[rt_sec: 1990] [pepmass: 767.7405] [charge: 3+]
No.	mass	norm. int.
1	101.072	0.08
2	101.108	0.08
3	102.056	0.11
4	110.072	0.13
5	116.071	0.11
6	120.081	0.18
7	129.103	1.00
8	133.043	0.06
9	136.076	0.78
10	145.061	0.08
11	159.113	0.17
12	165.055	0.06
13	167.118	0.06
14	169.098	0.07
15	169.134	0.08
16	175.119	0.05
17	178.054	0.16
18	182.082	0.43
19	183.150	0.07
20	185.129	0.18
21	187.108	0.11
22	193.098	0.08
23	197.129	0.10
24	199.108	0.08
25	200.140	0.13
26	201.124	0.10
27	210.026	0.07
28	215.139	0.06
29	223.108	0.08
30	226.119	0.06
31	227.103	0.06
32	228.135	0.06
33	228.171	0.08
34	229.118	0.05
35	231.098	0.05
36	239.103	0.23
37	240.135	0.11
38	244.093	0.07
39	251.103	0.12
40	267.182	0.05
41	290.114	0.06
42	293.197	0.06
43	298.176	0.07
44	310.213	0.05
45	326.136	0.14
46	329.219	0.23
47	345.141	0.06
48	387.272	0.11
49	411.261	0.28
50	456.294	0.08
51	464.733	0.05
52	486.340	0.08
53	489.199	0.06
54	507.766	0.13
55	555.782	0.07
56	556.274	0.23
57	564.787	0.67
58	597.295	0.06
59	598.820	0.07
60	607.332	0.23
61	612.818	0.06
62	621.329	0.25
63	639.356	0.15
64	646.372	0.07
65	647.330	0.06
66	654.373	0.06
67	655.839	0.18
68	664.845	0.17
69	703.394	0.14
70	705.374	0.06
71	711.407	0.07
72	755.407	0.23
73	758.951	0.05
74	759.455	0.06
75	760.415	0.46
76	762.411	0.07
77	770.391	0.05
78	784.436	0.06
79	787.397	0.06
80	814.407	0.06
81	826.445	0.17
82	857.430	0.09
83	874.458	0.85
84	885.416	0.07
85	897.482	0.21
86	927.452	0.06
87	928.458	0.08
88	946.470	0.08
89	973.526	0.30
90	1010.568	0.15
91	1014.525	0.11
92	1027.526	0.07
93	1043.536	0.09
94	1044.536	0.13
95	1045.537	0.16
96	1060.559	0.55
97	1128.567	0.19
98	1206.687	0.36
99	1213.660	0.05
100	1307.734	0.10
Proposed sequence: KEIRQETENISVNGGC[+57.0215]VRVL
Chance of being right: 99%
Modified residues: carbamidomethylation on C16
Formula: C95H165N31O33S
Calculated monoisotopic mass: 2300.1907 Da
Precursor mass error: +3.9 ppm
Intensity explained: 37%
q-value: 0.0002
Source protein: VWFC domain-containing protein (BOX15_Mlig025292g3, A0A267DTH6)
Location: 91-110
Residues whose order the peaks leave open: K1-E6, T7-E8, R18-L20
Peak identities: 101.07 (imm. Q) | 101.11 (a1+) | 102.06 (imm. E) | 133.04 (imm. C(cam)) | 240.14 (b2-H2O+) | 345.14 (int(TEN)) | 387.27 (y3+) | 486.34 (y4+) | 507.77 (b8++) | 555.78 (b9-H2O++) | 556.27 (b9-NH3++) | 564.79 (b9++) | 612.82 (b10-NH3++) | 621.33 (b10++) | 646.37 (y5+) | 655.84 (b11-H2O++) | 664.85 (b11++) | 703.39 (y6+) | 705.37 (b12-H2O++) | 760.42 (y7+) | 784.44 (b6+) | 857.43 (y8-NH3+) | 874.46 (y8+) | 973.53 (y9+) | 1014.53 (b8+) | 1043.54 (y10-NH3+) | 1060.56 (y10+) | 1128.57 (b9+)

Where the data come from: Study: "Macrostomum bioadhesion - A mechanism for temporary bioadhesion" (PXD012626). Sample species: Macrostomum lignano. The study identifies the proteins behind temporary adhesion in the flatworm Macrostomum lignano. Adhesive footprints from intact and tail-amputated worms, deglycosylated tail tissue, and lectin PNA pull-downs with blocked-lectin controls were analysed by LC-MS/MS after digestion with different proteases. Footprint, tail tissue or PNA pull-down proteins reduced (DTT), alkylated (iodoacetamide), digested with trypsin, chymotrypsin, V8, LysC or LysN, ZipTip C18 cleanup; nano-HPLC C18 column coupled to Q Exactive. Sample conditions: strain: DV1; material: tail tissue; extract: deglycosylated. Digestion of the proteins employed Lys-N. Acquisition details: instrument Q Exactive, fragmentation HCD.